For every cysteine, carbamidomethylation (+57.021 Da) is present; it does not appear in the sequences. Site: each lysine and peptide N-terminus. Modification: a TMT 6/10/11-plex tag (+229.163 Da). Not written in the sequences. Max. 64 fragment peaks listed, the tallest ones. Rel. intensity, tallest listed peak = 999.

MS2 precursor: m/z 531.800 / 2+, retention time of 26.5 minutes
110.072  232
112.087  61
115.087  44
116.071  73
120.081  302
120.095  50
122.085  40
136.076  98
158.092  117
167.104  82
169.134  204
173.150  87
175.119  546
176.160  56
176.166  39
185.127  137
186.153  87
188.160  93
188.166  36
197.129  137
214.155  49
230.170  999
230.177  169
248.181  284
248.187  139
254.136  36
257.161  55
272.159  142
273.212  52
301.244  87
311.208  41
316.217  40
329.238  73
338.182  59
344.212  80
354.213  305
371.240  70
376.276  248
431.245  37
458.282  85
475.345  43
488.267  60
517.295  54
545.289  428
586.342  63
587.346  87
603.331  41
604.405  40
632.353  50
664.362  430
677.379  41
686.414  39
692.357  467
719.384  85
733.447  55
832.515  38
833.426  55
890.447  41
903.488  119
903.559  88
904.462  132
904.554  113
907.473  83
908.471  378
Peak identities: y1+ (175.119), y3+ (371.240), y6+ (632.353), y7+ (719.384), b1+ (344.212), b2+ (431.245), b3+ (488.267), b4+ (545.289), b5+ (692.357), y1-NH3+ (158.092), y2-NH3+ (257.161), y3-NH3+ (354.213), a1+ (316.217), a4+ (517.295), a5+ (664.362), imm. R-NH3 (112.087), imm. F (120.081), tag ion (230.170)
Peptide call: NSGGFPVR
Certainty: confident
Modifications: only the fixed ones
Formula: C44[13C]4H76N13[15N]O13
Calculated monoisotopic mass: 1061.5821 Da
Matched intensity: 49%
Bonds covered: 6 of 7
Residues whose order the peaks leave open: P6-V7

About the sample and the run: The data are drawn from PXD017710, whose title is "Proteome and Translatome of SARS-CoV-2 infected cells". Sample species: Homo sapiens. Methanol/chloroform precipitation, urea lysis, LysC/trypsin digestion, C18 SepPak desalting, TMT labelling, pooling, high-pH reversed-phase fractionation (8 fractions); Q Exactive HF. Sample details: run type: fraction series; material: cells; fraction: 5. Protease for the digest: trypsin. These are HCD spectra acquired on Q Exactive HF.